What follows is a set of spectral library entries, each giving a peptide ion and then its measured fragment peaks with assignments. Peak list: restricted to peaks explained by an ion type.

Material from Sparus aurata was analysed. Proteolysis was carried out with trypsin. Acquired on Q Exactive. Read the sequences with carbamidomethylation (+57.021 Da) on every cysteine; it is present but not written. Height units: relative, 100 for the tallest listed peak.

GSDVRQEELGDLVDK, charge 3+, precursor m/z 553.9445
117.066 33 a2+
127.050 16 b2-H2O+
129.102 97 y1-H2O+
130.086 66 y1-NH3+
145.060 28 b2+
147.112 100 y1+
242.076 17 b3-H2O+
260.087 11 b3+
262.139 60 y2+
286.139 31 internal LGD
361.207 26 y3+
474.291 30 y4+
515.255 11 b5+
589.318 13 y5+
646.338 87 y6+
651.336 15 y11++
700.873 19 y12++
701.379 21 y12++ M+1
758.386 40 y13++
759.429 34 y7+
772.357 21 b7+
873.405 10 a8+
901.398 44 b8+
Chance of being right: 99%

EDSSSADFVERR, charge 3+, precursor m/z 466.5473
102.055 50 a1+
112.087 14 imm(R-NH3)
120.080 60 imm(F)
158.092 10 y1-NH3+
166.113 12 y2++
175.118 72 y1+
217.081 21 a2+
227.065 28 b2-H2O+
245.075 14 b2+
274.102 8 internal SAD
314.096 9 b3-H2O+
331.216 15 y2+
353.701 77 y5++
411.214 15 y6++
443.234 9 y3-NH3+
446.733 40 y7++
490.248 100 y8++
524.760 10 y9-H2O++
533.765 71 y9++
542.301 11 y4-NH3+
577.280 58 y10++
634.794 10 y11++
689.369 10 y5-NH3+
803.418 13 y6-H2O+
804.398 11 y6-NH3+
Chance of being right: 99%

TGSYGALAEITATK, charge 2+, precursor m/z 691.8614
102.055 37 imm(E)
129.102 79 y1-H2O+
130.086 36 y1-NH3+
131.081 15 a2+
136.075 100 imm(Y)
147.112 69 y1+
159.076 58 b2+
228.096 31 b3-H2O+
242.149 14 internal GAL
246.107 39 b3+
248.159 17 y2+
292.127 16 internal YGA
319.196 18 y3+
420.245 27 y4+
519.217 17 b6-H2O+
533.325 15 y5+
632.305 24 b7-H2O+
662.368 21 y6+
733.404 65 y7+
846.489 52 y8+
917.526 21 y9+
974.546 58 y10+
Chance of being right: 99%

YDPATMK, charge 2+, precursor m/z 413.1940
70.065 22 imm(P)
74.060 2 imm(T)
84.081 7 imm(K-NH3)
88.039 1 imm(D)
104.053 2 imm(M)
129.102 15 y1-H2O+
130.086 4 y1-NH3+
136.075 100 imm(Y)
141.101 4 internal PA-CO
147.112 11 y1+
169.096 8 internal PA
251.101 31 a2+
252.133 5 internal PAT-H2O
260.141 1 y2-H2O+
265.142 1 y5-H2O++
270.143 17 internal PAT
274.147 24 y5++
278.152 7 y2+
279.096 14 b2+
361.188 1 y3-H2O+
379.199 11 y3+
385.169 1 internal DPAT
401.183 4 internal PATM
432.225 2 y4-H2O+
450.235 8 y4+
529.277 4 y5-H2O+
547.288 36 y5+
662.313 3 y6+
Chance of being right: 99%

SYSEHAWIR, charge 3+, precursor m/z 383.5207
84.044 6 imm(E-H2O)
86.097 35 imm(L/I)
102.055 16 imm(E)
110.071 53 imm(H)
112.086 4 imm(R-NH3)
136.075 69 imm(Y)
158.091 6 y1-NH3+
159.091 6 imm(W)
175.118 44 y1+
181.107 4 internal HA-CO
189.086 13 internal SE-CO
209.102 9 internal HA
217.081 4 internal SE
223.106 100 a2+
249.097 4 internal EH-H2O
251.101 6 b2+
258.122 4 internal AW
267.107 4 internal EH
271.175 7 y2-NH3+
288.201 15 y2+
336.128 7 internal SEH-H2O
341.691 49 y5++
354.138 10 internal SEH
397.206 5 y6-H2O++
406.211 3 y6++
425.175 4 internal SEHA
440.723 2 y7-H2O++
449.727 21 y7++
474.280 23 y3+
531.259 3 y8++
545.316 46 y4+
682.374 17 y5+
811.415 3 y6+
898.444 2 y7+
Chance of being right: 99%

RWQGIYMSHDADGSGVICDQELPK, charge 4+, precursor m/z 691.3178
215.138 11 internal EL-CO
226.154 10 y2-H2O+
243.133 5 internal EL
244.092 9 internal DQ
244.165 68 y2+
258.107 9 internal QE
274.120 9 internal IC
276.063 7 internal CD
357.248 10 y3+
371.191 6 internal QEL
373.133 9 internal DQE
389.147 4 internal ICD
404.122 12 internal CDQ
445.206 9 y7++
486.291 4 y4+
501.748 11 y8++
528.266 7 b4+
533.164 28 internal CDQE
580.275 7 b9++
597.322 6 y5-NH3+
613.356 5 a5+
614.349 9 y5+
637.787 29 b10++
641.349 15 b5+
673.305 23 b11++
729.375 32 y6+
730.819 35 b12++
759.330 28 b13++
793.840 32 b14-H2O++
802.842 16 b14++
804.412 13 b6+
822.350 72 b15-H2O++
831.356 100 b15++
872.380 9 y7-NH3+
880.890 44 b16++
889.404 76 y7+
907.456 6 a7+
935.452 16 b7+
937.434 10 b17++
994.483 5 a8+
1002.488 32 y8+
1022.483 17 b8+
1159.542 8 b9+
1274.566 4 b10+
Chance of being right: 90%